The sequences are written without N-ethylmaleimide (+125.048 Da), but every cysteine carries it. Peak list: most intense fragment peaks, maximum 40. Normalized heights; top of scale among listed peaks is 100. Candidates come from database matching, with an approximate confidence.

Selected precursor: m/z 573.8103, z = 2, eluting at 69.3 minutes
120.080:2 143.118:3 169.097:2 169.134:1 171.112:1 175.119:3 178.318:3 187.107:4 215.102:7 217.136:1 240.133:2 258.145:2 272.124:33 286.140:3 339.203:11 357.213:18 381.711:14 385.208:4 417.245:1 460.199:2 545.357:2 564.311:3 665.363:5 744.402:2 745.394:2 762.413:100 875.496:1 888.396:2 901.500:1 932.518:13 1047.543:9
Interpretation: VDGLPTFLER
How sure: confident, 99%
Modified residues: none | Molecular formula: C52H83N13O16 | Calculated monoisotopic mass: 1145.6081 Da | Precursor mass error: -1.8 ppm | Share of listed intensity explained: 89% | Bonds covered: 8 of 9 | Stretches of unproven order: L8-E9
Ion assignments:
120.080 2 imm. F
143.118 3 internal GL-CO
169.097 2 n/a
169.134 1 n/a
171.112 1 internal GL
175.119 3 y1
178.318 3 n/a
187.107 4 a2
215.102 7 b2
217.136 1 n/a
240.133 2 n/a
258.145 2 n/a
272.124 33 b3
286.140 3 internal DGL
339.203 11 n/a
357.213 18 a4
381.711 14 y6++
385.208 4 b4
417.245 1 y3
460.199 2 n/a
545.357 2 n/a
564.311 3 y4
665.363 5 y5
744.402 2 y6-H2O
745.394 2 y6-NH3
762.413 100 y6
875.496 1 y7
888.396 2 n/a
901.500 1 n/a
932.518 13 y8
1047.543 9 y9

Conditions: Organisms in this study: Yarrowia lipolytica and Rhodotorula toruloides. Conditions of this sample: strain: IFO0880; material: cells; method: label-free data-dependent acquisition, Orbitrap Fusion Lumos. The proteins had been digested by trypsin. Fragment ions were generated by HCD.